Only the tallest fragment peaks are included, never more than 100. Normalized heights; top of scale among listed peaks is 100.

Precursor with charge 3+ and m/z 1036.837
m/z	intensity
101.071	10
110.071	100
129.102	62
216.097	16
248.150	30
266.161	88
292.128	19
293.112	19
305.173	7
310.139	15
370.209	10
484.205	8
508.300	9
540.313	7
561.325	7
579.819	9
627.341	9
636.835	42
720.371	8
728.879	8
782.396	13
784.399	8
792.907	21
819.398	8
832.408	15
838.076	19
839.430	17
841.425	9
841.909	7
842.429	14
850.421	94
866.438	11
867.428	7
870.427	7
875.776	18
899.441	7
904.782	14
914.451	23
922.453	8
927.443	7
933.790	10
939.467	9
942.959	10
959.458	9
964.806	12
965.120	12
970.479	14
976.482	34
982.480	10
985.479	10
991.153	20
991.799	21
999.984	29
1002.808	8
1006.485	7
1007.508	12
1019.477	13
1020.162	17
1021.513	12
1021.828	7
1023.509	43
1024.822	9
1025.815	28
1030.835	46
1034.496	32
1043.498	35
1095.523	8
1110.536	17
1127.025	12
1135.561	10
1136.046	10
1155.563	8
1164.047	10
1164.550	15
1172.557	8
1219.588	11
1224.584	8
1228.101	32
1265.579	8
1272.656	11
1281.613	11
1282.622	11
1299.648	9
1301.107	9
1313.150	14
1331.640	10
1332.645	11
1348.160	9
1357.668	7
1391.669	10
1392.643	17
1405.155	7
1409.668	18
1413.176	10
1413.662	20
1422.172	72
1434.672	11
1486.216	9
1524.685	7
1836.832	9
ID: HKGGKAHRGTQNPSQDQGNSPSGKGISSQY
Chance of being right: 0.99
Formula: C127H202N46O46; Calculated monoisotopic mass: 3107.4881 Da; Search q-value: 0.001; From protein: Semenogelin-1 (SEMG1, P04279); Species: Homo sapiens; Cleavage: one end was not made by the enzyme; Order not shown by the fragments: G3-K5, H7-Q11, P13-S14, P21-S22, G25-I26, Q29-Y30
Identified fragments: 101.071 (immonium Q); 110.071 (immonium H); 216.097 (int. SQ); 248.150 (b2-H2O); 266.161 (b2); 292.128 (y2-H2O); 293.112 (y2-NH3); 305.173 (b3-H2O); 310.139 (y2); 370.209 (int. PSGK); 484.205 (y4); 508.300 (b5); 540.313 (int. PSGKGI); 561.325 (b6-H2O); 579.819 (b11^2); 636.835 (b12^2); 720.371 (b14-NH3^2); 728.879 (b14^2); 782.396 (y7); 784.399 (b15-NH3^2); 792.907 (b15^2); 839.430 (y8); 841.425 (b16-H2O^2); 841.909 (b16-NH3^2); 850.421 (b16^2); 914.451 (b17^2); 942.959 (b18^2); 991.153 (y29^3); 999.984 (b19^2); 1006.485 (y10-NH3); 1023.509 (y10); 1030.835 (prec-H2O^3); 1034.496 (b20-H2O^2); 1043.498 (b20^2); 1110.536 (y11); 1127.025 (b22-NH3^2); 1164.047 (b23^2); 1164.550 (b23^2 isotope); 1219.588 (b24-NH3^2); 1224.584 (y12); 1228.101 (b24^2); 1265.579 (y24^2); 1272.656 (b12); 1281.613 (y13); 1282.622 (y13 isotope); 1301.107 (y25^2); 1313.150 (b26^2); 1348.160 (b27-NH3^2); 1391.669 (y14-H2O); 1392.643 (y14-NH3); 1409.668 (y14); 1413.176 (y28-H2O^2); 1413.662 (y28-NH3^2); 1422.172 (y28^2); 1486.216 (y29^2); 1524.685 (y15); 1836.832 (y18)

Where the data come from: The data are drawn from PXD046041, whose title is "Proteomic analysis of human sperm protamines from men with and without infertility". The sample material stems from Homo sapiens. Recorded for this sample: material: sperm; extract: acid-extracted protamines, gel bands of protamine 1 and 2. Peptides were generated by digestion with chymotrypsin. Note that the instrument was Orbitrap Fusion Lumos.